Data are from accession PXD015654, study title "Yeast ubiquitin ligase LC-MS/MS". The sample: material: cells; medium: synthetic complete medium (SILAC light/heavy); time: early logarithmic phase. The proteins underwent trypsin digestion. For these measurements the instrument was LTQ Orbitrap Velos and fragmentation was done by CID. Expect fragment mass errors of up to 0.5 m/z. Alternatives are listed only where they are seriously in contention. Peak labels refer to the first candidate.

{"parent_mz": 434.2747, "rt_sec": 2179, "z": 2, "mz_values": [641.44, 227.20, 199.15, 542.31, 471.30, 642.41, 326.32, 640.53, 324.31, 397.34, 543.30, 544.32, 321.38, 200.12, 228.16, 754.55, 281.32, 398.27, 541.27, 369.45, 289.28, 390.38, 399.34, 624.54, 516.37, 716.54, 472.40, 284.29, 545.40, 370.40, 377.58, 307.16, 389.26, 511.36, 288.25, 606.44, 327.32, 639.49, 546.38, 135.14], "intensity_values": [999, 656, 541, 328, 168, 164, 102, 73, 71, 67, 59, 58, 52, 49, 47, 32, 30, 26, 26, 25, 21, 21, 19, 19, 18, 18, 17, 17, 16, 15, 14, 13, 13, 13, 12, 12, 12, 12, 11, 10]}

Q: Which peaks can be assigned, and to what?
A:
y(3) 324.31
y(4) 471.30
y(5) 542.31
y(6) 641.44
y(6)^2 321.38
y(7) 754.55
b(2) 227.20
b(3) 326.32
b(4) 397.34
a(2) 199.15
y(4)+i 472.40
y(5)+i 543.30
y(6)+i 642.41

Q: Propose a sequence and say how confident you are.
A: LLVAFGNK[Label:13C(6)]
How sure: 99%

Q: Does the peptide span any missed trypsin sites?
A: No site was missed.

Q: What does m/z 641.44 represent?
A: Assignment for m/z 641.44: y(6), i.e. the last 6 residues (VAFGNK), charge 1+.